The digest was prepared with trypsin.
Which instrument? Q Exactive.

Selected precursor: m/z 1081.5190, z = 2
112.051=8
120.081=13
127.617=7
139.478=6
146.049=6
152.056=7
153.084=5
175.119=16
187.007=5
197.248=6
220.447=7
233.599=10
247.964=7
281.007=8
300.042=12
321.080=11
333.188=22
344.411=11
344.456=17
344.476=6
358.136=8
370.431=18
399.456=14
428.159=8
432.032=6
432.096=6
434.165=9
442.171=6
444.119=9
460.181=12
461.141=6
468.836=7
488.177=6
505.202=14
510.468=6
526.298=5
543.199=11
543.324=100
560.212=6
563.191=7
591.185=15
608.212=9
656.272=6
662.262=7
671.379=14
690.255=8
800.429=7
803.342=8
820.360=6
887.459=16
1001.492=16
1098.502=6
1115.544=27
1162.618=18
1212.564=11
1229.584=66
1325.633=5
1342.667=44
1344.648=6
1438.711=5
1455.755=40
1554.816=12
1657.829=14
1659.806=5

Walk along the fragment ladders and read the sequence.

Since the precursor at m/z 1081.5190 has charge 2+, its neutral mass is 2161.023 Da.

From a start of water plus a proton (19.018), the y ions read from the C-terminal end:
y1 175.119: +156.101 = R
y3 333.188: +158.069 = possibly A + S, or G + T
y5 543.324: +210.136 = possibly L/I + P
y6 671.379: +128.055 = Q
y7 800.429: +129.050 = E
y8 887.459: +87.030 = S
y9 1001.492: +114.033 = N
y10 1115.544: +114.052 = N
y11 1229.584: +114.040 = N
y12 1342.667: +113.083 = L/I
y13 1455.755: +113.088 = L/I
y14 1554.816: +99.061 = V
y15 1657.829: +103.013 = C
Remainder from the last y ion to MH+: 504.20 = a gap of unknown composition

From a start of one proton (1.007), the b ions read from the N-terminal end:
b? 434.165: +433.158 = a gap of unknown composition
b? 505.202: +71.037 = A
b? 608.212: +103.010 = C
b? 820.360: +212.148 = possibly L/I + V

So far the sequence reads [433.158]ACVLLNNNSEQ[210.136][158.069]R, with masses in place of the unread parts. Any L could be I.

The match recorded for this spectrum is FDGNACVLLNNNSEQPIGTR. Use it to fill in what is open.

433.158: FDGN, 433.160 by calculation
210.136: PI, 210.137 by calculation
158.069: GT, 158.069 by calculation
Peptide mass: 2161.022 Da (calculated).

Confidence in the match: 0.99
Interpreted peaks:
- 543.324: y5
- 1229.584: y11
- 1342.667: y12
- 1455.755: y13
- 1115.544: y10
- 333.188: y3
- 175.119: y1
- 1001.492: y9
- 887.459: y8
- 591.185: b6-NH3
- 505.202: b5
- 671.379: y6
- 1657.829: y15
- 120.081: Imm-F
- 1554.816: y14
- 1212.564: y11-NH3
- 608.212: b6
- 434.165: b4
- 358.136: DGNA internal
- 803.342: b8-NH3
- 690.255: b7-NH3
- 800.429: y7
- 488.177: b5-NH3
- 820.360: b8
- 1098.502: y10-NH3
- 1438.711: y13-NH3
- 1325.633: y12-NH3
- 526.298: y5-NH3